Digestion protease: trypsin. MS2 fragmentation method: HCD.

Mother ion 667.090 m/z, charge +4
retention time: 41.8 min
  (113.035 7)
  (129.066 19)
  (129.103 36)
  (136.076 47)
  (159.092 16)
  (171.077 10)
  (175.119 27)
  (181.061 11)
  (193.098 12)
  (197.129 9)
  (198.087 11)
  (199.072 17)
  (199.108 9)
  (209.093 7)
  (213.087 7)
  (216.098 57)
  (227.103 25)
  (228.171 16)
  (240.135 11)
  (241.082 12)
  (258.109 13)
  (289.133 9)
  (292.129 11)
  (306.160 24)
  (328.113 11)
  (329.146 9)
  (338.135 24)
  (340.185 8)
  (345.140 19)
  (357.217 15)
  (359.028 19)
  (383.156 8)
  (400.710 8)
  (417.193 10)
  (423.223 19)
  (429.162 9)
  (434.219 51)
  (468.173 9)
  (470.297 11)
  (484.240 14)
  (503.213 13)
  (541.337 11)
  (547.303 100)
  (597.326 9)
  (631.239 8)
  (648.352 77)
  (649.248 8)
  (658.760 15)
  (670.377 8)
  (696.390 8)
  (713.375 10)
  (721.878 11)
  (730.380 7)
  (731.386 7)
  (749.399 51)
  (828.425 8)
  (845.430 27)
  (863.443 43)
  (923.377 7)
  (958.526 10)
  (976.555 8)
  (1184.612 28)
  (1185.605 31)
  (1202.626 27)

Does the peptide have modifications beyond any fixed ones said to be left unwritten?
No, there is none to report.

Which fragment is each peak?
- y1 +R, 175.119
- y2 +M, 306.160
- y3 +Q, 434.219
- y4 +L, 547.303
- y5 +T, 648.352
- y6 +T, 749.399
- y7 +N, 863.443
- y10 +PEI, 1202.626
- y12 2+ +KE, 730.380
- b2 +TN, 216.098
- b3 +E, 345.140
- b5 +TG, 503.213
- b8 +YQE, 923.377
- y2-NH3, 289.133
- y3-NH3, 417.193
- y6-H2O, 731.386
- y7-H2O, 845.430
- y7-H2O 2+, 423.223
- y10-H2O, 1184.612
- y10-NH3, 1185.605
- y12-NH3 2+, 721.878
- b2-H2O, 198.087
- b2-NH3, 199.072
- b3-NH3, 328.113
- b4-NH3, 429.162
- b6-NH3, 649.248
- EP-CO internal, 199.108
- EP-H2O internal, 209.093
- EP internal, 227.103
- VK internal, 228.171
- QE internal, 258.109
- YQ internal, 292.129
- QEA internal, 329.146
- PEI internal, 340.185
- VKE internal, 357.217
- IVKE internal, 470.297
- KEPE internal, 484.240
- imm. Y, 136.076

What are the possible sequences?
TNETGYQEAIVKEPEINTTLQMR
Confidence: strong
Alternative assignments: none

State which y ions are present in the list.
y1, y2, y3, y4, y5, y6, y7, y10 and y12.

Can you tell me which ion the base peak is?
The m/z 547.303 peak is y4, meaning the last 4 residues (LQMR), charge 1+.

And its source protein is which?
Calcium uptake protein 2, mitochondrial (MICU2, Q8IYU8), residues 215 to 237.

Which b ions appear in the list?
b2, b3, b5 and b8.